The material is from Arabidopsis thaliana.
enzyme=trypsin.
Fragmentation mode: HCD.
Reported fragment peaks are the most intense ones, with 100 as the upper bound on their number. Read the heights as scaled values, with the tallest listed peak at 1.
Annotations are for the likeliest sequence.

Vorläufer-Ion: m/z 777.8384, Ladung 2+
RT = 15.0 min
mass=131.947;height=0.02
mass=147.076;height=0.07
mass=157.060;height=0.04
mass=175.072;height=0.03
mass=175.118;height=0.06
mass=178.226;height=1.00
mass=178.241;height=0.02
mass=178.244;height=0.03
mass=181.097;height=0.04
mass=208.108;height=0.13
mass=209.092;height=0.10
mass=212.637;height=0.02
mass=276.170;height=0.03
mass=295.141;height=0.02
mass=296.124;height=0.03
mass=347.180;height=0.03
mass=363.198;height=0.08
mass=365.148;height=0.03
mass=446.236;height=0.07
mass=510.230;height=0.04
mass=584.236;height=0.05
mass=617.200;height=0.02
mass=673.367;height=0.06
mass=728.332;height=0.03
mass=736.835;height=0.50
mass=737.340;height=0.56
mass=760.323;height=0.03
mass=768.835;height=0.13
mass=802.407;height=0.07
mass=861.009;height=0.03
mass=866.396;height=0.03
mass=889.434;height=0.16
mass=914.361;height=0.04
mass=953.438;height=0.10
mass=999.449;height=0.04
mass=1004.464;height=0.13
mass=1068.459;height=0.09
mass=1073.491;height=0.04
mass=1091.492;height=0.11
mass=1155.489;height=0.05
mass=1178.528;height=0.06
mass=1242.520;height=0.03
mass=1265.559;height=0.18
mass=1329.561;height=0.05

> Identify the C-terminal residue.
Arginine, symbol R.

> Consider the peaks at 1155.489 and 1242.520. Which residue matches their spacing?
A gap of 87.031 fits serine (S), residue mass 87.032.

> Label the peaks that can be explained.
175.118 -> y1, 208.108 -> b2-H2O, 209.092 -> b2-NH3, 276.170 -> y2, 295.141 -> b3-H2O, 296.124 -> b3-NH3, 363.198 -> y3, 446.236 -> y4-CH4SO, 510.230 -> y4, 584.236 -> b6-H2O, 768.835 -> parent-H2O++, 802.407 -> y7-CH4SO, 866.396 -> y7, 889.434 -> y8-CH4SO, 914.361 -> b9-H2O, 953.438 -> y8, 1004.464 -> y9-CH4SO, 1068.459 -> y9, 1091.492 -> y10-CH4SO, 1155.489 -> y10, 1178.528 -> y11-CH4SO, 1242.520 -> y11, 1265.559 -> y12-CH4SO, 1329.561 -> y12

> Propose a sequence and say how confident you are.
1. QPSSSDSENIM(+15.99)STR [99%]

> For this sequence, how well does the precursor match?
Calculation gives m/z 777.8387, hence an error of -0.3 ppm.

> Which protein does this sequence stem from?
Putative extensin (At2g46630, Q9ZNU3), residues 250 to 263; the same sequence is also encoded elsewhere (other genes: 1).